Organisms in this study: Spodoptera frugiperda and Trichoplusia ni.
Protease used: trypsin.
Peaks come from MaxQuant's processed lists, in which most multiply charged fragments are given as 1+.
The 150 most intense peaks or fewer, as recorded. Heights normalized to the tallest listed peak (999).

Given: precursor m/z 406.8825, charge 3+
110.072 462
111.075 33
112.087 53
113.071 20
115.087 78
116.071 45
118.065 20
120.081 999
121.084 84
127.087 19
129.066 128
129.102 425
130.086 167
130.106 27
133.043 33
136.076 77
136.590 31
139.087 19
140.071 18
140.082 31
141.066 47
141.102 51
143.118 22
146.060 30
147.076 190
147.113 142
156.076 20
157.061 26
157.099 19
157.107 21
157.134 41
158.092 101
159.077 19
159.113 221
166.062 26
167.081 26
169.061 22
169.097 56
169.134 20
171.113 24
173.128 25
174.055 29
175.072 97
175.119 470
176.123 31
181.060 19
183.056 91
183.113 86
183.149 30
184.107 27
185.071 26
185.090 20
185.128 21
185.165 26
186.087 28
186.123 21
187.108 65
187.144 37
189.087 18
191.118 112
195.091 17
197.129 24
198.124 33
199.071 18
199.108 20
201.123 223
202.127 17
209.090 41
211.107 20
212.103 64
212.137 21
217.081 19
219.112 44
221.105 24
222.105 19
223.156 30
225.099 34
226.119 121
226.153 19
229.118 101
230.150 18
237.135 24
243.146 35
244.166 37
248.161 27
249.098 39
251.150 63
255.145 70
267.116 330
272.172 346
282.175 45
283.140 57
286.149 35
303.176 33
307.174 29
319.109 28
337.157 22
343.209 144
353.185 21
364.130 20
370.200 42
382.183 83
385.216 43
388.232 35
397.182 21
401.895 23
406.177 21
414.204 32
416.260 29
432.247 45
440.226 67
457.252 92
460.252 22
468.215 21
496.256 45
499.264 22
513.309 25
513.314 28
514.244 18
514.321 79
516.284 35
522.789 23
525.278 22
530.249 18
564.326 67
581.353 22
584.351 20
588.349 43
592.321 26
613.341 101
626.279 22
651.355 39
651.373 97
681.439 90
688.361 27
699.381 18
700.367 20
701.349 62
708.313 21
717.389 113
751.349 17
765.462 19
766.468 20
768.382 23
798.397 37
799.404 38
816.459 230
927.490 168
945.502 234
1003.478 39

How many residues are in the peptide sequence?
Its length is 11 residues.

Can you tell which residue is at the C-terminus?
Lysine, i.e. K.

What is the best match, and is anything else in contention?
SSVEVERPSTK, probability 99%

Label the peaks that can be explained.
R-NH3 immonium at 112.087 | y2-NH3 2+ at 116.071 | y1-H2O at 129.102 | y1-NH3 at 130.086 | y1-H2O isotope at 130.106 | a2 at 147.076 | y1 at 147.113 | b2-H2O at 157.061 | b2 at 175.072 | y2-H2O at 230.150 | y2 at 248.161 | y4 at 432.247 | y9 2+ at 522.789 | y5 at 588.349 | y6-H2O at 699.381 | y6-NH3 at 700.367 | y6 at 717.389 | y7 at 816.459 | y8-H2O at 927.490 | y8 at 945.502